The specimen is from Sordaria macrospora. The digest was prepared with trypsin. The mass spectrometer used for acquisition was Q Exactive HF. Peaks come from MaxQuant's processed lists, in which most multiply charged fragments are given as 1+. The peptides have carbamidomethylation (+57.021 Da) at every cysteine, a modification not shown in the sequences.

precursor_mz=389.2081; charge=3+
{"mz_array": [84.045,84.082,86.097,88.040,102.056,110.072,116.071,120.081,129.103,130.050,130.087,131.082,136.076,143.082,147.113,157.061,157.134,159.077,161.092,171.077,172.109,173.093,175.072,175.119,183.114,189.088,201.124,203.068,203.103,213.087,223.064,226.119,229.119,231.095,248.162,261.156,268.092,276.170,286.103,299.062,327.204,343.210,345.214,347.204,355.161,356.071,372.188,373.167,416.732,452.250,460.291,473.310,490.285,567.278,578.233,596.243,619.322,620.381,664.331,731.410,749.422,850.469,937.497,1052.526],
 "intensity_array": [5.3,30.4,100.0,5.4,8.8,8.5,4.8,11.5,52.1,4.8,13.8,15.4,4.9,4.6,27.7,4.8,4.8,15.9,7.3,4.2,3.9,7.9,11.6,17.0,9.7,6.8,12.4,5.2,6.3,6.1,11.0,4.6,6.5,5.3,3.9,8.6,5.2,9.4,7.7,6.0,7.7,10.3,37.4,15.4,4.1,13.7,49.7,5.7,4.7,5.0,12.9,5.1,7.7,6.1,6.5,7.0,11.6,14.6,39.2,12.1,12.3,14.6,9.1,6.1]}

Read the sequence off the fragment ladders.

Precursor neutral mass is 1164.602 Da (m/z 389.2081, charge state 3+).

From the C-terminus, the y series, with water plus one proton (19.018) as its origin:
y1 147.113: +128.095 = K
y2 248.162: +101.049 = T
y3 345.214: +97.052 = P
y4 473.310: +128.096 = K
y5 620.381: +147.071 = F
y6 749.422: +129.041 = E
y7 850.469: +101.047 = T
y8 937.497: +87.028 = S
y9 1052.526: +115.029 = D
Going from the last y ion to the whole peptide (MH+): 113.08 = L/I

LDSTEFKPTK matches; calculated mass 1164.603 Da. The masses do not tell L from I, so that choice is not read from the ladders.

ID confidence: confident
Annotation: 147.113 (y1) | 248.162 (y2) | 345.214 (y3) | 473.310 (y4) | 620.381 (y5) | 749.422 (y6) | 850.469 (y7) | 937.497 (y8) | 1052.526 (y9) | 229.119 (b2) | 129.103 (y1-H2O) | 130.087 (y1-NH3) | 116.071 (y2-NH3²⁺) | 327.204 (y3-H2O) | 731.410 (y6-H2O) | 416.732 (y7-H2O²⁺) | 201.124 (a2) | 84.045 (E-H2O immonium) | 84.082 (K-NH3 immonium) | 86.097 (L/I immonium) | 88.040 (D immonium) | 102.056 (E immonium) | 120.081 (F immonium)